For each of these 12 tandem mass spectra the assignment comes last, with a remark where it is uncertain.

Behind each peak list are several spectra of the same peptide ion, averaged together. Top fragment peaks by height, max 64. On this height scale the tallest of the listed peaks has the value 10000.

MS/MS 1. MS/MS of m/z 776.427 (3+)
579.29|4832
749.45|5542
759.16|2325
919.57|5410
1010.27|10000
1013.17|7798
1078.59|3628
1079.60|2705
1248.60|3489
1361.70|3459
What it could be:
#1 (itraq8)-C(cam)GILAVLGC(cam)IDNSQAK(itraq8) [tentative]
Peak labels: {"b9": 1248.60, "b10": 1361.70}

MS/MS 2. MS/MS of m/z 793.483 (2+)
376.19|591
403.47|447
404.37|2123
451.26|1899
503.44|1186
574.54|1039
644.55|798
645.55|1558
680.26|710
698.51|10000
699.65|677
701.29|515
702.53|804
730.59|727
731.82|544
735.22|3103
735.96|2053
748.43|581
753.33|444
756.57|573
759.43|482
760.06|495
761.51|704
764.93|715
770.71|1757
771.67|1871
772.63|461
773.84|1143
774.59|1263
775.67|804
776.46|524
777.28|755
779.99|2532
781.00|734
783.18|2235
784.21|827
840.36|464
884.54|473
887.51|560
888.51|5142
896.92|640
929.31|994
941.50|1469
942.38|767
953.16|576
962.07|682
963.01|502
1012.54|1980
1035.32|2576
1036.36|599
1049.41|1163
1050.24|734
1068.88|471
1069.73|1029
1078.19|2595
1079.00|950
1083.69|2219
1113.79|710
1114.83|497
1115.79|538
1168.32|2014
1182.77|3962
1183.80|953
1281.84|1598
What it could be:
#1 (itraq8)-VVAAGAN(deam)PVLITR [firm]
Peak labels: {"b1": 404.37, "b2": 503.44, "b3": 574.54, "b4": 645.55, "y6": 698.51, "y6 iso1": 699.65, "b5": 702.53, "b6-NH3": 756.57, "y8": 884.54, "b7": 888.51, "y9": 941.50, "y9 iso1": 942.38, "y10": 1012.54, "y11": 1083.69, "y12": 1182.77, "y12 iso1": 1183.80}

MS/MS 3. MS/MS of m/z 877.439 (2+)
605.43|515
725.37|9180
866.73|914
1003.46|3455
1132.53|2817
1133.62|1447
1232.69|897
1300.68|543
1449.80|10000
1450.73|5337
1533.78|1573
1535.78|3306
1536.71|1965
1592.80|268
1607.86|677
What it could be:
#1 (itraq8)-MSVEYDNC(cam)K(itraq8) [good]
Peak labels: {"b3-NH3": 605.43, "y3": 725.37, "y5": 1003.46, "y6": 1132.53, "y6 iso1": 1133.62, "y8-H2O": 1300.68}

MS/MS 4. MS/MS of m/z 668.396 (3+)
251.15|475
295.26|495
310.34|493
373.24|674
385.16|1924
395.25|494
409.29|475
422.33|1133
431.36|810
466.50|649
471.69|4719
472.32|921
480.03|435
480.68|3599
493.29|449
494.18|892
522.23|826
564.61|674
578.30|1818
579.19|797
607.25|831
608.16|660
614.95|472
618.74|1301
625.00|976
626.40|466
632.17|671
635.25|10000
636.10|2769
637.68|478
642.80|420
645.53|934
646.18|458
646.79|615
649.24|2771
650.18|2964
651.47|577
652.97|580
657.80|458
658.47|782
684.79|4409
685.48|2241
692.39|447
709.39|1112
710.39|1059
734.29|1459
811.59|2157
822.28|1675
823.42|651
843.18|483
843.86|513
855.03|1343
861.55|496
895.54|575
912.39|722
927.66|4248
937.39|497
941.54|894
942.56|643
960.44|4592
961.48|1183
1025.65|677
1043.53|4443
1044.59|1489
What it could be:
#1 (itraq8)-ALGVDTVPVLVGPVSYL [good]
Peak labels: {"b6++": 431.36, "b7++": 480.68, "y5": 578.30, "y5 iso1": 579.19, "b10-H2O++": 626.40, "y6": 635.25, "y6 iso1": 636.10, "b11++": 684.79, "y7": 734.29, "b14++": 811.59, "b15++": 855.03, "b6": 861.55, "b16-H2O++": 927.66, "b7": 960.44, "b7 iso1": 961.48, "y10": 1043.53, "y10 iso1": 1044.59}

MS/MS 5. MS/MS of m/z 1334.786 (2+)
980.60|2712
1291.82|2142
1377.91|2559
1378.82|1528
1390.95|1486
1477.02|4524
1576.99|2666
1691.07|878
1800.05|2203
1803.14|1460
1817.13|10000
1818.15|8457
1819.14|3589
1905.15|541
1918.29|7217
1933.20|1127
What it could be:
#1 (itraq8)-K(itraq8)DSPLEVVVLNDSGGVK(itraq8) [good]
Peak labels: {"y7": 980.60, "y10": 1291.82, "b7": 1377.91, "b7 iso1": 1378.82, "y11": 1390.95, "b8": 1477.02, "y15-NH3": 1800.05, "b11": 1803.14, "y15": 1817.13, "y15 iso1": 1818.15, "b12": 1918.29}

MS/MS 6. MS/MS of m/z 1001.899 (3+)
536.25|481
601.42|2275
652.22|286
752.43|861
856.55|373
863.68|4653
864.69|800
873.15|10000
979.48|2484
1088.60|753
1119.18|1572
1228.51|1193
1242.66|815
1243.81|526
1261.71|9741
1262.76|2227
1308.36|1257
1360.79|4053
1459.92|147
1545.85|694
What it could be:
#1 (itraq8)-SLAAAGAEILVGTWVPALNIFETSLR [tentative]
Peak labels: {"b10++": 601.42, "y6": 752.43, "b15-H2O++": 863.68, "y8": 979.48, "b9": 1088.60, "y11-H2O": 1242.66, "y11-H2O iso1": 1243.81, "y13": 1545.85}

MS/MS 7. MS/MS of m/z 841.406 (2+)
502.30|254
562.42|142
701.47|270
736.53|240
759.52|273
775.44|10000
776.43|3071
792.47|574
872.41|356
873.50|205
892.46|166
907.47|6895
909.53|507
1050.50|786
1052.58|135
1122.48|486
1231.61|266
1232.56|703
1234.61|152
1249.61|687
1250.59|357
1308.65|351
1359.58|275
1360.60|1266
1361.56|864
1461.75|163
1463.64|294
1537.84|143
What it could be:
#1 (itraq8)-QQAC(cam)N(deam)C(cam)IQGAAR [firm]
Peak labels: {"y5": 502.30, "y7": 775.44, "y7 iso1": 776.43, "b4": 792.47, "y8-H2O": 872.41, "b5": 907.47, "y11-H2O": 1231.61, "y11-NH3": 1232.56, "y11": 1249.61, "y11 iso1": 1250.59, "b8": 1308.65}

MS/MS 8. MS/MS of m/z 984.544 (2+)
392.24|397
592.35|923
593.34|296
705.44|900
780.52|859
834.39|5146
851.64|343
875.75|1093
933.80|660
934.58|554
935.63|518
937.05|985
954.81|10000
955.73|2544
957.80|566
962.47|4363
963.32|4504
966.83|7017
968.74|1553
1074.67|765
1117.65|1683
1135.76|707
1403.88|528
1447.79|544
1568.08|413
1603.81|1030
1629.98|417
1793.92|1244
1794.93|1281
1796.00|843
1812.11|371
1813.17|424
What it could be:
#1 (itraq8)-SLSIERPTYTNLNR [good]
Peak labels: {"b1": 392.24, "b3": 592.35, "b3 iso1": 593.34, "b4": 705.44, "y6": 780.52, "b5": 834.39, "y9-NH3": 1117.65, "b13": 1793.92, "b13 iso1": 1794.93}

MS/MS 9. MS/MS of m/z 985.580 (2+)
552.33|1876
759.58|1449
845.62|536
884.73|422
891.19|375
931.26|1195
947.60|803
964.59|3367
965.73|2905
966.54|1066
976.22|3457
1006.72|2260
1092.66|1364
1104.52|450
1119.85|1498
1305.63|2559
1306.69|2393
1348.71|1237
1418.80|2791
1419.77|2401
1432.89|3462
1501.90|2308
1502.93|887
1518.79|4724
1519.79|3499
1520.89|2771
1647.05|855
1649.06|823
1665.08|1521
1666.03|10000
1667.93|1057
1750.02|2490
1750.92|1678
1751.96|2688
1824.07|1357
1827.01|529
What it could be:
#1 (itraq8)-FSPSQIGANVLTK(itraq8) [firm]
Peak labels: {"y2": 552.33, "b6-NH3": 947.60, "b6": 964.59, "precursor-H2O++": 976.22, "y7": 1006.72, "b8": 1092.66, "y8": 1119.85, "b10": 1305.63, "b10 iso1": 1306.69, "b11": 1418.80, "b11 iso1": 1419.77, "b12-H2O or y12-NH3": 1501.90, "y12": 1518.79}

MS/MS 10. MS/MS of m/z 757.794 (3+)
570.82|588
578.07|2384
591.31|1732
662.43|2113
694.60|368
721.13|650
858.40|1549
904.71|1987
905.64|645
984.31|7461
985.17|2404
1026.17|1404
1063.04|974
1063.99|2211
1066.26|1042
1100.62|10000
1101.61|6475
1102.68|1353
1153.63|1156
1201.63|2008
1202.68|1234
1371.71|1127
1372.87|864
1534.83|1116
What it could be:
#1 (itraq8)-K(itraq8)YGLTPVELALGFVR [firm]
Peak labels: {"y5": 591.31, "y6": 662.43, "y10": 1100.62, "y10 iso1": 1101.61, "b5-H2O": 1153.63, "y11": 1201.63, "y11 iso1": 1202.68, "y13": 1371.71, "y13 iso1": 1372.87, "y14": 1534.83}

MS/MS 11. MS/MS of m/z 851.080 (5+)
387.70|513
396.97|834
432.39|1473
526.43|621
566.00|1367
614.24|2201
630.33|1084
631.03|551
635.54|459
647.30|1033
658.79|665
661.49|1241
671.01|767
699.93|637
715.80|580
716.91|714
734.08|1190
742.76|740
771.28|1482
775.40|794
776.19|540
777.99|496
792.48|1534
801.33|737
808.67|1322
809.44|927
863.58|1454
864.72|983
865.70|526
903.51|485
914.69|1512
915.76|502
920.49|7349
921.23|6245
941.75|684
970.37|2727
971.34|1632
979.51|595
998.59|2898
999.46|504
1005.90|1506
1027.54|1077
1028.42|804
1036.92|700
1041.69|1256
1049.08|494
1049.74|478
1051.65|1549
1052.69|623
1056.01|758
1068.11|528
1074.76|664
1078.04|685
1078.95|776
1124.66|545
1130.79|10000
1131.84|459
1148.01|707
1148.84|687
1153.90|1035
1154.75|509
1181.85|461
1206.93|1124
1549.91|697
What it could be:
#1 (itraq8)-DTASIAPAVEGIDALVILTSAVPQMK(itraq8)PGFDPSK(itraq8) [firm]
Peak labels: {"b5++": 396.97, "b6++": 432.39, "y7++": 526.43, "b9++": 566.00, "y3": 635.54, "b4-H2O": 661.49, "y8++": 742.76, "y16+++": 771.28, "b5": 792.48, "b6": 863.58, "b6 iso1": 864.72, "y20+++": 903.51, "b16++": 914.69, "y11++": 920.49, "y21+++": 941.75, "y12++": 970.37, "y22+++": 979.51, "y23+++": 998.59, "y13++": 1005.90, "b18++": 1027.54, "y24+++": 1041.69, "y7": 1051.65, "y7 iso1": 1052.69, "b9": 1130.79, "b9 iso1": 1131.84, "b22++": 1206.93}

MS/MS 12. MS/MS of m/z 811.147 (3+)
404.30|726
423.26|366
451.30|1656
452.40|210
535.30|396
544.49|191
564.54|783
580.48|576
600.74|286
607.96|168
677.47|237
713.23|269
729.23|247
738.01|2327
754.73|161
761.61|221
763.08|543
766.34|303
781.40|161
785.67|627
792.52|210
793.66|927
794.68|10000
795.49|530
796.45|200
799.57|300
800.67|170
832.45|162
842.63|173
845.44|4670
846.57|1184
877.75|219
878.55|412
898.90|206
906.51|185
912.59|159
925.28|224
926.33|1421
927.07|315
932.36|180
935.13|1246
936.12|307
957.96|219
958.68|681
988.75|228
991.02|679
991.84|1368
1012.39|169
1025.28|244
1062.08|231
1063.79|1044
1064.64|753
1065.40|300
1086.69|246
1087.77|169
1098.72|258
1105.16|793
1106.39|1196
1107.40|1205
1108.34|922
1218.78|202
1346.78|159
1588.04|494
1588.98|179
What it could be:
#1 (itraq8)-VPTPNVSVVDLVIN(deam)VEK(itraq8) [good]
#2 (itraq8)-VPTPN(deam)VSVVDLVINVEK(itraq8) [speculative]
The site of the modification is ambiguous.
Peak labels for the first candidate: {"b1": 404.30, "y1": 451.30, "y1 iso1": 452.40, "y2": 580.48, "b12++": 763.08, "y4": 794.68, "b6": 912.59, "b15++": 926.33, "y6-H2O": 988.75, "b16++": 991.02, "b8": 1098.72}

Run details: Species of origin: Arabidopsis thaliana. Dissociation method: CID. Fragment m/z values are accurate only to about 0.5.